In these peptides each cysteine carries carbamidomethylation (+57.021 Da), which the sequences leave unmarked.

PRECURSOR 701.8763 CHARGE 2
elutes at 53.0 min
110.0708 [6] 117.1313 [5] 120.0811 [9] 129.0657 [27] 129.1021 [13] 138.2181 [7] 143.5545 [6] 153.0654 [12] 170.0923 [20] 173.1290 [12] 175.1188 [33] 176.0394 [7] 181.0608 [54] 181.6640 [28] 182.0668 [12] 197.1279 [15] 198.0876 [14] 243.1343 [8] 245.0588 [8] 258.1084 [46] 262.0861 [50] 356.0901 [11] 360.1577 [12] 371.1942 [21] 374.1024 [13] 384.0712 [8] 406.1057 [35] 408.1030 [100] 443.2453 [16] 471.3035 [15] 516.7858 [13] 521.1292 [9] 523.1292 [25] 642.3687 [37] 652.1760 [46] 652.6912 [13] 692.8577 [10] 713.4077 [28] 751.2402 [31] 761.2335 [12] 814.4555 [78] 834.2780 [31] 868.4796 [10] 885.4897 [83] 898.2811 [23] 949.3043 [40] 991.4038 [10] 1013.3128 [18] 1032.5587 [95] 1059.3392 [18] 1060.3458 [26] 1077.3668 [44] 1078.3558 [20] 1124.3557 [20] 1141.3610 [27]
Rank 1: GAEIFATAGNPAKR (prob. 99%)
Precursor mass error: +1.1 ppm
Stretches of unproven order: G1-A2, G9-N10, P11-K13
Fragment ions: 120.0811 -> F immonium | 129.0657 -> b2 | 175.1188 -> y1 | 258.1084 -> b3 | 371.1942 -> b4 | 443.2453 -> y9++ | 471.3035 -> y4 | 516.7858 -> y10++ | 642.3687 -> y6 | 713.4077 -> y7 | 814.4555 -> y8 | 885.4897 -> y9 | 1032.5587 -> y10

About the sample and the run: In terms of species, the sample is from Mycobacterium tuberculosis H37Rv. The protease here was trypsin. Instrument = Orbitrap Eclipse.